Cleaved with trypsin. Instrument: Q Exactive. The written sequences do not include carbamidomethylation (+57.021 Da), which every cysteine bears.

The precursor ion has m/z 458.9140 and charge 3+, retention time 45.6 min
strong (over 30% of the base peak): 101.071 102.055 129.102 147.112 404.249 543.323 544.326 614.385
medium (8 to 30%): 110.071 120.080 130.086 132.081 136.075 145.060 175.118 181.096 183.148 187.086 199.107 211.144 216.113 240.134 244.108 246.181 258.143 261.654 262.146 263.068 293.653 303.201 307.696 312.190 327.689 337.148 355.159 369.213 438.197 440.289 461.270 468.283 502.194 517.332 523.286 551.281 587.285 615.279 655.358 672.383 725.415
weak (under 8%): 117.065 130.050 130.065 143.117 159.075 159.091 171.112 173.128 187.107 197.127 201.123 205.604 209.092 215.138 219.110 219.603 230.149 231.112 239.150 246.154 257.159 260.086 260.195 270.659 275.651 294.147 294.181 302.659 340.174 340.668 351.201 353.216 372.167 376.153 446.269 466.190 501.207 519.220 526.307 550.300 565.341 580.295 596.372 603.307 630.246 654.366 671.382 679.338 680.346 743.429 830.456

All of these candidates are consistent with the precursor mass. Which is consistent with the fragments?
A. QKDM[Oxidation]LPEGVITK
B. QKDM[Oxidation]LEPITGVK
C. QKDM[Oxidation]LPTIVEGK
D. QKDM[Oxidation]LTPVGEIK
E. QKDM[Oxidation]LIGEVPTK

QKDM[Oxidation]LEPITGVK, listed as B. Totals of matched b and y ions: 5 for A, 10 for B, 4 for C, 6 for D and 4 for E.

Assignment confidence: 99%
Peak assignments: 101.071 -> a1, 102.055 -> imm. E, 120.080 -> b2-18^2, 129.102 -> y1-18, 130.086 -> y1-17, 147.112 -> y1, 239.150 -> b2-18, 240.134 -> b2-17, 246.181 -> y2, 257.159 -> b2, 258.143 -> TGV internal, 294.181 -> PIT-18 internal, 303.201 -> y3, 307.696 -> y6^2, 312.190 -> PIT internal, 355.159 -> b3-17, 369.213 -> PITG internal, 372.167 -> b6-18^2, 376.153 -> DM[Oxidation]L internal, 404.249 -> y4, 468.283 -> PITGV internal, 501.207 -> b4-18, 502.194 -> b4-17, 517.332 -> y5, 519.220 -> b4, 551.281 -> y10-17^2, 596.372 -> y6-18, 614.385 -> y6, 615.279 -> b5-17, 725.415 -> y7-18, 743.429 -> y7